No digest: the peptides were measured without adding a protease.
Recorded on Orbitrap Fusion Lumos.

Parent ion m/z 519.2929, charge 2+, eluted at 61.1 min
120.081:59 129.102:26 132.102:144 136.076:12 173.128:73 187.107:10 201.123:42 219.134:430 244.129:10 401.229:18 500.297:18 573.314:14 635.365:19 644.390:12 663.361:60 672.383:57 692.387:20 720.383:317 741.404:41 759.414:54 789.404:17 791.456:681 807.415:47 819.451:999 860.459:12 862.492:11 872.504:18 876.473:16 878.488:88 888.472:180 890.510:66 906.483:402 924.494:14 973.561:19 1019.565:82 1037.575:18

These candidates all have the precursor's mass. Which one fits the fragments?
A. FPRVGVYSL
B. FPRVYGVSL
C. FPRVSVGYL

The answer is B. How many b and y ions match? 7 for A, 9 for B and 5 for C.

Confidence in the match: near certain
Assignments:
120.081 imm. F
132.102 y1
136.076 imm. Y
187.107 int(VS)
201.123 y2-H2O
219.134 y2
244.129 int(GVS)
401.229 b3
500.297 b4
573.314 int(PRVYG)
635.365 a5
663.361 b5
672.383 int(PRVYGV)
692.387 a6
720.383 b6
791.456 a7
819.451 b7
872.504 y8-H2O
878.488 a8
888.472 b8-H2O
890.510 y8
906.483 b8
1037.575 p